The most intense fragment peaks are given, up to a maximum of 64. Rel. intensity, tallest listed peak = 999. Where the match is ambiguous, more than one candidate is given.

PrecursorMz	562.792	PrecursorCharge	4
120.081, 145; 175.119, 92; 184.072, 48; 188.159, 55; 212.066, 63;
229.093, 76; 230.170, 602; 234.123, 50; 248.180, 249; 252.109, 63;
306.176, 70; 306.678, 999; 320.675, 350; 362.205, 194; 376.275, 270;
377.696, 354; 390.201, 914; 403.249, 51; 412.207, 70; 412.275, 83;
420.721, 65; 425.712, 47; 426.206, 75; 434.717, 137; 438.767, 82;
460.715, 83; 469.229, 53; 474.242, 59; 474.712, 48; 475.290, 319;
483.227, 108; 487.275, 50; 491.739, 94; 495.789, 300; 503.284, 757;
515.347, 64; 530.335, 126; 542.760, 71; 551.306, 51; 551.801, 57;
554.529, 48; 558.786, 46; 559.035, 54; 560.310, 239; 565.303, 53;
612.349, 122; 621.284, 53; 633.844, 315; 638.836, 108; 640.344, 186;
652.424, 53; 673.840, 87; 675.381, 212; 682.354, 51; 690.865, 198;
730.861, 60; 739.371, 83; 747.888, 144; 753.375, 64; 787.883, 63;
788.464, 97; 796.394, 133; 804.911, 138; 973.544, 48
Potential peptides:
1. [+229.1629]-C[+57.0215]LHNNNFENALC[+57.0215]RK[+229.1629], probability 0.99
Modified residues: a TMT 6/10/11-plex tag on the N-terminus, carbamidomethylation on C1, carbamidomethylation on C12 and a TMT 6/10/11-plex tag on K14; Chemical formula: C89[13C]8H156N28[15N]2O27S2; Theoretical neutral mass: 2247.1407 Da; Cleavages seen: 11 of 13; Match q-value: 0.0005; Protein: Cytochrome c oxidase assembly protein COX19 (COX19, Q49B96); Location: 40-53; Taxon: Homo sapiens; Observed mass: 2247.139 Da; Residues whose order the peaks leave open: L11-R13
Ion assignments:
m/z 120.08: F immonium
m/z 229.09: int NN
m/z 230.17: cleaved tag
m/z 252.11: int HN
m/z 320.68: b3^2+
m/z 362.21: a1
m/z 376.28: y1
m/z 377.70: b4^2+
m/z 390.20: b1
m/z 403.25: y4^2+
m/z 425.71: b5-H2O^2+
m/z 426.21: b5-NH3^2+
m/z 434.72: b5^2+
m/z 438.77: y5^2+
m/z 475.29: a2
m/z 483.23: b6-NH3^2+
m/z 487.28: y6-NH3^2+
m/z 491.74: b6^2+
m/z 495.79: y6^2+
m/z 503.28: b2
m/z 515.35: y2-NH3
m/z 551.31: y7-H2O^2+
m/z 551.80: y7-NH3^2+
m/z 560.31: y7^2+
m/z 612.35: a3
m/z 621.28: b8-NH3^2+
m/z 633.84: y8^2+
m/z 640.34: b3
m/z 675.38: y3-NH3
m/z 682.35: y9-NH3^2+
m/z 690.87: y9^2+
m/z 739.37: y10-NH3^2+
m/z 747.89: y10^2+
m/z 788.46: y4-NH3
m/z 796.39: y11-NH3^2+
m/z 804.91: y11^2+
m/z 973.54: y6-NH3

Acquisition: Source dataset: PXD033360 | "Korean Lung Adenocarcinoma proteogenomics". organism=Homo sapiens. Experimental condition: material: lung tissue; clinical group: never-smoker lung adenocarcinoma without EGFR or ALK alteration; extract: tryptic peptides, high-pH reversed-phase fraction, global proteome; fraction: 7. Digestion of the proteins employed trypsin. Setup: Q Exactive, HCD.